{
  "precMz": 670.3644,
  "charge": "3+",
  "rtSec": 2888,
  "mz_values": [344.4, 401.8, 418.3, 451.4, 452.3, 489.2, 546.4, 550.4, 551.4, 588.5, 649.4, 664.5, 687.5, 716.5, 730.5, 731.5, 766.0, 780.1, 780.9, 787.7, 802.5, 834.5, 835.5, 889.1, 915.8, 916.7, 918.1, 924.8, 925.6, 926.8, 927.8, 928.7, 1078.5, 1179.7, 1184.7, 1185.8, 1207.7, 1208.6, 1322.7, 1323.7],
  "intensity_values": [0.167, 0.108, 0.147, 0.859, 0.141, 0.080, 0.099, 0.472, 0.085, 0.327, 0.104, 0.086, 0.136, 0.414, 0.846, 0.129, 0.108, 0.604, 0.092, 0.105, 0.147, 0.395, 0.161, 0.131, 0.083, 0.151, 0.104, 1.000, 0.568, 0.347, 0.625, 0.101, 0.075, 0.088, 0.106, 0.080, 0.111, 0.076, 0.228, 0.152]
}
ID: (+304.21)-LQQC(+57.02)PFEDHVK(+304.21)
Match confidence: confident
Other possibilities: nothing close
Modified residues: a TMTpro tag on the N-terminus, carbamidomethylation on C4 and a TMTpro tag on K11
Elemental formula: C77[13C]14H143N19[15N]4O25S
Theoretical neutral mass: 2008.0697 Da
Bond coverage: 7 of 10
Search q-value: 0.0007
Protein match: Albumin (ALB, P02768)
Cleavage: one end was not made by the enzyme
Marked peaks: 451.4 (y1) | 730.5 (b9++) | 780.1 (b10++) | 550.4 (y2) | 834.5 (b4) | 588.5 (y7++) | 1322.7 (b8) | 344.4 (y3++) | 835.5 (b4 iso1) | 1323.7 (b8 iso1) | 418.3 (b1) | 802.5 (y4) | 452.3 (y1 iso1) | 687.5 (y3) | 1207.7 (b7) | 401.8 (y4++) | 546.4 (b2) | 664.5 (precursor-H2O+++) | 551.4 (y2 iso1) | 1208.6 (b7 iso1)

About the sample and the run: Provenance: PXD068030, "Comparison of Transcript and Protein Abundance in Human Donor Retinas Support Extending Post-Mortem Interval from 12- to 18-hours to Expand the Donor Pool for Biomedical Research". Source species: Homo sapiens. The study tested whether extending the post-mortem interval from 12 to 18 hours changes transcript and protein abundance in human donor retinas. Paired eyes from 7 donors were used: the right eye retina was preserved at 12 hours and the left eye at 18 hours. Proteins were measured by TMTpro 16-plex quantitative proteomics, with all samples in one multiplex split into high-pH fractions. The sample: material: retina (macular punch inferior to fovea); mixed in multiplex: post-mortem interval 12 h and 18 h, 7 donors; fraction: high pH fraction 26% acetonitrile. For digestion, trypsin was used. The instrument in this experiment was Orbitrap Eclipse; ions were fragmented by CID. Fragment tolerance: 0.5 m/z.